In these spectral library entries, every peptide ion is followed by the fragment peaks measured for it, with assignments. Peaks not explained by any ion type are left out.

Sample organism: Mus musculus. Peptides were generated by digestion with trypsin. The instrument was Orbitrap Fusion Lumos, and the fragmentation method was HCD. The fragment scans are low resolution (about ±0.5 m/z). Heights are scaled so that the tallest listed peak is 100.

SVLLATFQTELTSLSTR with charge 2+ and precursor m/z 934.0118
159.12 36 a2
175.07 27 y1
187.07 61 b2
282.20 23 b3-H2O
300.17 100 b3
363.27 27 y3
413.29 44 b4
484.43 19 b5
563.32 32 y5
642.33 13 y11++
664.37 35 y6
732.53 16 b7
777.45 27 y7
906.54 30 y8
907.48 15 y8 M+1
1007.53 84 y9
1008.64 37 y9 M+1
1117.62 14 y10-H2O
1135.54 70 y10
1136.59 32 y10 M+1
1282.69 60 y11
1283.65 48 y11 M+1
1383.69 89 y12
1384.68 37 y12 M+1
1437.74 14 y13-NH3
1454.70 67 y13
1455.78 36 y13 M+1
1567.92 21 y14
Certainty: 0.99

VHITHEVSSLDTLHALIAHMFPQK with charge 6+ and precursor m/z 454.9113
129.11 60 y1-H2O
147.14 26 y1
209.11 36 a2
226.16 24 b4++
237.14 59 b2
294.62 20 b5++
322.29 32 a3
359.30 100 b6++
372.25 55 y3
394.46 40 y6++
408.60 40 b7++
503.19 12 y13+++
519.31 17 y4
552.30 16 b10++
650.35 10 y5
651.46 28 b12-H2O++
816.51 8 b7
858.42 6 y7
955.37 3 y17++
971.43 3 y8
972.49 4 b9-H2O
1084.67 6 y9
1085.71 3 y9 M+1
1155.76 4 y10
1156.67 3 y10 M+1
Certainty: 0.99

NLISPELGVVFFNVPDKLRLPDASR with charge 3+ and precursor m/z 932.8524
200.15 60 a2
211.13 13 b2-NH3
228.10 49 b2
324.24 6 b3-NH3
333.21 25 y3
341.25 37 b3
428.31 9 b4
528.51 8 y9++
545.42 6 y5
634.47 5 y11++
658.47 6 y6
790.47 10 y21+++
797.54 5 y7-NH3
819.65 5 y22+++
888.17 24 y15++
937.75 27 y16++
987.32 12 y17++
1015.78 44 y18++
1055.62 11 y9
1072.30 21 y19++
1136.68 7 y20++
1185.36 100 y21++
1228.85 95 y22++
1285.36 33 y23++
Certainty: 0.99